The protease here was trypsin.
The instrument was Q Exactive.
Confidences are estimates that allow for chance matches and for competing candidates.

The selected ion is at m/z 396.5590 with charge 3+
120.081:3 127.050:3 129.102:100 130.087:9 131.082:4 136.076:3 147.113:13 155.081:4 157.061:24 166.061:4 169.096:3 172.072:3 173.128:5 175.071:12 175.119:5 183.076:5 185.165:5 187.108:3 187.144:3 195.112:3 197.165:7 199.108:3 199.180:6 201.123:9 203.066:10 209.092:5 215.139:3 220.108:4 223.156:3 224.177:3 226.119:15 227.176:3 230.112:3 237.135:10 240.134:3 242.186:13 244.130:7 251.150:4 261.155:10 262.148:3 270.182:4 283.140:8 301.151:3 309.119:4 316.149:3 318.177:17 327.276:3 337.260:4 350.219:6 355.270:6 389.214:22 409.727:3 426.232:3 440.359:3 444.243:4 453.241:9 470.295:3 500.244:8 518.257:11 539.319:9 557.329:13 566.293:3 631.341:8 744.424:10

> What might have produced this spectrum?
  SDLKLIEAGNK (high)

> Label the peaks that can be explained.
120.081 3 unassigned
127.050 3 unassigned
129.102 100 y1-H2O
130.087 9 y1-NH3
131.082 4 y2^2
136.076 3 unassigned
147.113 13 y1
155.081 4 unassigned
157.061 24 unassigned
166.061 4 unassigned
169.096 3 unassigned
172.072 3 unassigned
173.128 5 unassigned
175.071 12 a2
175.119 5 unassigned
183.076 5 unassigned
185.165 5 unassigned
187.108 3 unassigned
187.144 3 unassigned
195.112 3 y4^2
197.165 7 unassigned
199.108 3 unassigned
199.180 6 unassigned
201.123 9 unassigned
203.066 10 b2
209.092 5 unassigned
215.139 3 unassigned
220.108 4 unassigned
223.156 3 unassigned
224.177 3 unassigned
226.119 15 unassigned
227.176 3 unassigned
230.112 3 unassigned
237.135 10 unassigned
240.134 3 unassigned
242.186 13 unassigned
244.130 7 y2-NH3
251.150 4 unassigned
261.155 10 y2
262.148 3 unassigned
270.182 4 unassigned
283.140 8 unassigned
301.151 3 y3-NH3
309.119 4 unassigned
316.149 3 b3
318.177 17 y3
327.276 3 unassigned
337.260 4 unassigned
350.219 6 unassigned
355.270 6 int. LKL
389.214 22 y4
409.727 3 unassigned
426.232 3 b4-H2O
440.359 3 unassigned
444.243 4 b4
453.241 9 unassigned
470.295 3 int. DLKL
500.244 8 y5-H2O
518.257 11 y5
539.319 9 b5-H2O
557.329 13 b5
566.293 3 unassigned
631.341 8 y6
744.424 10 y7

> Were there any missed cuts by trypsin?
1, located after K4.

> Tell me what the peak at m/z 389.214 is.
The peak at m/z 389.214 is y4: the last 4 residues (AGNK), charge 1+.

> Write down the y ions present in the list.
y1, y2, y3, y4, y5, y6 and y7.

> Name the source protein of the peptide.
60S acidic ribosomal protein P0 (AA0117_g6900, A0A4Q4NG78, Alternaria alternata), residues 154 to 164; the same sequence is also encoded elsewhere (other genes: 2).